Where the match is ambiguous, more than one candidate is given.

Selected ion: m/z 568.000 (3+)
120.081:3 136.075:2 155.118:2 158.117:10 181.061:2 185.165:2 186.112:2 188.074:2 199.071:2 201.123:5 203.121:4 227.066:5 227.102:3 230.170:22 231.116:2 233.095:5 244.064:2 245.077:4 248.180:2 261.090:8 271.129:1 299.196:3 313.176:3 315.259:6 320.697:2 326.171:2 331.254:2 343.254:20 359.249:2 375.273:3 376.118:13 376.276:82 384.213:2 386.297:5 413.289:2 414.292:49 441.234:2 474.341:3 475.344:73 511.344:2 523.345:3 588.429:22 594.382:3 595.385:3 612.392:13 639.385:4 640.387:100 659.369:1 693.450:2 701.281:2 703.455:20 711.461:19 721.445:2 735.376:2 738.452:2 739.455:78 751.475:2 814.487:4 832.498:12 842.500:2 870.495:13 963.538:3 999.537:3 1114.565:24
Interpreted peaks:
  203.12 int. VM-CO
  227.07 int. ED-H2O
  227.10 int. PE
  230.17 whole tag
  231.12 int. VM
  233.10 int. ME-CO
  245.08 int. ED
  261.09 int. ME
  315.26 a1
  326.17 int. PEV
  343.25 b1
  359.25 y1-NH3
  376.12 int. MED
  376.28 y1
  386.30 a2
  414.29 b2
  475.34 y2
  511.34 b3
  588.43 y3
  612.39 a4
  640.39 b4
  701.28 int. PEVMED
  703.46 y4
  711.46 a5
  721.45 b5-H2O
  739.46 b5
  814.49 y5-H2O
  832.50 y5
  842.50 a6
  870.50 b6
  963.54 y6
  999.54 b7
  1114.57 b8
Rank 1: [TMT6plex]-LAPEVMEDLVK[TMT6plex] [99%]
Chemical formula: C71[13C]8H134N14[15N]2O22S
Calculated mass: 1700.9788 Da
Bond coverage: 10 of 10
Residues the ladder does not order: none

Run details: The specimen is from Rattus norvegicus. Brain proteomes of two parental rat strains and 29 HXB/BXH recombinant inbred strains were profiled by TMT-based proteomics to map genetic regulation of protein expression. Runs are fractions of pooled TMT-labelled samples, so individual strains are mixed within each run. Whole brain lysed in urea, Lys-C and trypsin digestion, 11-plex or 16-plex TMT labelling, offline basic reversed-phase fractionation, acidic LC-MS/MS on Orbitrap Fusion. Sample conditions: material: whole brain. Protein digestion was performed with trypsin. Instrument: Orbitrap Fusion, HCD.